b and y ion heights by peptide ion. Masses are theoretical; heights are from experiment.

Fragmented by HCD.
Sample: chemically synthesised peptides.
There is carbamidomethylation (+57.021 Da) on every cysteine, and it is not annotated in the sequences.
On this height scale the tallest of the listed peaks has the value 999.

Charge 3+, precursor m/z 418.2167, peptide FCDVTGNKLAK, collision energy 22
147.11 [73] y1+ / 218.15 [40] y2+
230.17 [7] y4++ / 287.19 [12] y5++
308.11 [150] b2+ / 315.70 [28] y6++
331.23 [40] y3+ / 366.22 [100] y7++
415.76 [115] y8++ / 423.13 [82] b3+
459.33 [21] y4+ / 461.71 [6] b8++
473.27 [666] y9++ / 518.25 [13] b9++
522.20 [52] b4+ / 553.29 [999] y10++
573.37 [21] y5+ / 623.25 [9] b5+
630.39 [101] y6+ / 680.27 [5] b6+
731.44 [149] y7+ / 794.31 [6] b7+
830.51 [32] y8+ / 922.41 [5] b8+
945.54 [6] y9+

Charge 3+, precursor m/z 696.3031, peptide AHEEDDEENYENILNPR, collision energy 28
175.12 [71] y1+ / 209.10 [101] b2+
272.17 [656] y2+ / 306.70 [11] y5++
338.15 [59] b3+ / 386.21 [621] y3+
413.65 [42] b7++ / 428.24 [11] y7++
467.19 [63] b4+ / 478.17 [37] b8++
499.30 [999] y4+ / 509.77 [23] y8++
535.19 [97] b9++ / 582.22 [83] b5+
612.38 [287] y5+ / 616.72 [143] b10++
681.24 [75] b11++ / 697.24 [214] b6+
726.43 [835] y6+ / 738.26 [136] b12++
794.81 [202] b13++ / 826.28 [347] b7+
855.47 [568] y7+ / 955.33 [380] b8+
1018.53 [164] y8+ / 1069.37 [651] b9+
1132.57 [75] y9+ / 1232.43 [129] b10+
1361.48 [78] b11+ / 1475.52 [69] b12+

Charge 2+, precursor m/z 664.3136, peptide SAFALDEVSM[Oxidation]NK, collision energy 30
147.11 [279] y1+ / 159.08 [262] b2+
261.16 [318] y2+ / 306.14 [999] b3+
377.18 [568] b4+ / 408.19 [152] y3+
476.23 [37] y8++ / 490.27 [107] b5+
495.22 [595] y4+ / 585.28 [115] y10++
594.29 [254] y5+ / 605.29 [76] b6+
723.33 [336] y6+ / 838.36 [801] y7+
951.45 [591] y8+ / 1022.48 [430] y9+
1169.55 [104] y10+

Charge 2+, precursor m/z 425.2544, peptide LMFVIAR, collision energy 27
175.12 [60] y1+ / 245.13 [165] b2+
246.16 [27] y2+ / 303.19 [19] y5++
359.24 [160] y3+ / 392.20 [33] b3+
458.31 [209] y4+ / 491.27 [4] b4+
605.38 [999] y5+ / 736.42 [202] y6+

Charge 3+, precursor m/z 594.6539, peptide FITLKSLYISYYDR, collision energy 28
175.12 [111] y1+ / 261.16 [219] b2+
290.15 [28] y2+ / 352.16 [22] y5++
362.21 [41] b3+ / 408.70 [17] y6++
453.21 [307] y3+ / 475.29 [26] b4+
483.79 [26] b8++ / 603.39 [22] b5+
616.27 [316] y4+ / 654.34 [136] y10++
690.42 [37] b6+ / 703.30 [999] y5+
710.88 [36] y11++ / 761.40 [699] y12++
803.50 [84] b7+ / 816.39 [237] y6+
817.94 [57] y13++ / 966.57 [313] b8+
979.45 [93] y7+ / 1079.65 [35] b9+
1092.54 [41] y8+ / 1179.57 [103] y9+
1307.66 [21] y10+

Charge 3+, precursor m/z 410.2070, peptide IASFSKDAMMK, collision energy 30
147.11 [732] y1+ / 185.13 [305] b2+
278.15 [426] y2+ / 362.18 [69] y6++
405.70 [276] y7++ / 409.19 [135] y3+
479.23 [532] y8++ / 480.23 [311] y4+
522.75 [681] y9++ / 558.26 [679] y10++
595.26 [443] y5+ / 634.36 [55] b6+
810.38 [999] y7+ / 957.45 [236] y8+
1044.49 [29] y9+

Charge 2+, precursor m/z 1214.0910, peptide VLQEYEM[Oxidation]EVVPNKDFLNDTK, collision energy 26
147.11 [10] y1+ / 248.16 [273] y2+
341.22 [19] b3+ / 363.19 [63] y3+
470.26 [46] b4+ / 477.23 [91] y4+
590.31 [53] y5+ / 633.32 [24] b5+
737.38 [137] y6+ / 762.37 [71] b6+
852.41 [79] y7+ / 897.93 [14] y15++
909.40 [35] b7+ / 979.46 [102] y16++
980.50 [19] y8+ / 1038.44 [146] b8+
1043.99 [71] y17++ / 1090.51 [79] b18++
1108.01 [123] y18++ / 1137.51 [312] b9+
1141.04 [46] b19++ / 1191.60 [999] y10+
1236.58 [331] b10+ / 1290.67 [235] y11+
1389.74 [64] y12+ / 1665.82 [23] y14+
1690.80 [24] b14+

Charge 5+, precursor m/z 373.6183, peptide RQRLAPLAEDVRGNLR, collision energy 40
175.12 [423] y1+ / 221.14 [589] b3++
277.16 [10] y7+++ / 277.68 [275] b4++
285.17 [45] b2+ / 288.20 [58] y2+
308.19 [44] y5++ / 313.20 [999] b5++
357.72 [739] y6++ / 361.72 [209] b6++
402.25 [37] y3+ / 415.24 [135] y7++
418.27 [187] b7++ / 441.27 [38] b3+
453.79 [33] b8++ / 459.27 [242] y4+
479.76 [92] y8++ / 515.28 [110] y9++
554.35 [30] b4+ / 571.82 [11] y10++
722.44 [29] b6+ / 835.53 [9] b7+

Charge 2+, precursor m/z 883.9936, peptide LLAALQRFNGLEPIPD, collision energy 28
227.18 [39] b2+ / 231.10 [999] y2+
298.21 [29] b3+ / 344.18 [11] y3+
369.25 [34] b4+ / 441.23 [90] y4+
482.33 [15] b5+ / 514.31 [3] b9++
542.82 [29] b10++ / 570.28 [27] y5+
599.36 [21] b11++ / 610.39 [6] b6+
663.88 [69] b12++ / 712.41 [77] b13++
740.38 [3] y7+ / 766.49 [24] b7+
768.95 [10] b14++ / 913.56 [21] b8+
1001.49 [3] y9+ / 1027.60 [41] b9+
1084.63 [21] b10+ / 1157.59 [10] y10+
1197.71 [90] b11+ / 1285.65 [11] y11+
1326.75 [295] b12+ / 1398.74 [8] y12+
1423.81 [4] b13+ / 1469.77 [4] y13+
1536.89 [273] b14+ / 1540.81 [4] y14+